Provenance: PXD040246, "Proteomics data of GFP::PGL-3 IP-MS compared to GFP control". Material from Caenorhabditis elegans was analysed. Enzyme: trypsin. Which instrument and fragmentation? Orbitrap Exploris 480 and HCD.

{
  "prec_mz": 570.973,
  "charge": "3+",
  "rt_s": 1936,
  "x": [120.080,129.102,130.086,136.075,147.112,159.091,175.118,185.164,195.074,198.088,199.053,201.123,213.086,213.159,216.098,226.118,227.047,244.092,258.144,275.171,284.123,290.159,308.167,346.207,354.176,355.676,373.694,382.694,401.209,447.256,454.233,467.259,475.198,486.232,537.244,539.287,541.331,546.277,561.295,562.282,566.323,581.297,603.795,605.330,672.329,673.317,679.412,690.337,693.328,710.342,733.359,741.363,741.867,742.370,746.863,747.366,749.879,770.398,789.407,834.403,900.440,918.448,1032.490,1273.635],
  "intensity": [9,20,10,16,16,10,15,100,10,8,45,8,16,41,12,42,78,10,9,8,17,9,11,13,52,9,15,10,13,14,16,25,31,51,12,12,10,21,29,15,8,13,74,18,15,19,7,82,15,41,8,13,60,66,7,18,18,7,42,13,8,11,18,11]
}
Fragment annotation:
| m/z | ion |
|---|---|
| 147.11 | y1+ |
| 275.17 | y2+ |
| 346.21 | y3+ |
| 447.26 | y4+ |
| 561.30 | y5+ |
| 690.34 | y6+ |
| 789.41 | y7+ |
| 918.45 | y8+ |
| 1032.49 | y9+ |
| 1273.64 | y11+ |
| 749.88 | y13++ |
| 213.16 | b2+ |
| 566.32 | b5+ |
| 679.41 | b6+ |
| 129.10 | y1-H2O+ |
| 130.09 | y1-NH3+ |
| 258.14 | y2-NH3+ |
| 672.33 | y6-H2O+ |
| 673.32 | y6-NH3+ |
| 900.44 | y8-H2O+ |
| 741.36 | y13-NH3++ |
| 185.16 | a2+ |
| 354.18 | int(PQQ) |
| 467.26 | int(PQQL) |
| 710.34 | int(PQQLNE) |
Best candidate: IVPQQLNEVENTAQK [99%]
Molecular formula: C73H123N21O26 | Calculated monoisotopic mass: 1709.8948 Da | Matched intensity: 43% | Bond coverage: 12 of 14 | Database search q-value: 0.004 | Measured neutral mass: 1709.897 Da | Termini: one end was not made by the enzyme | Residues whose order the peaks leave open: I1-V2, P3-Q4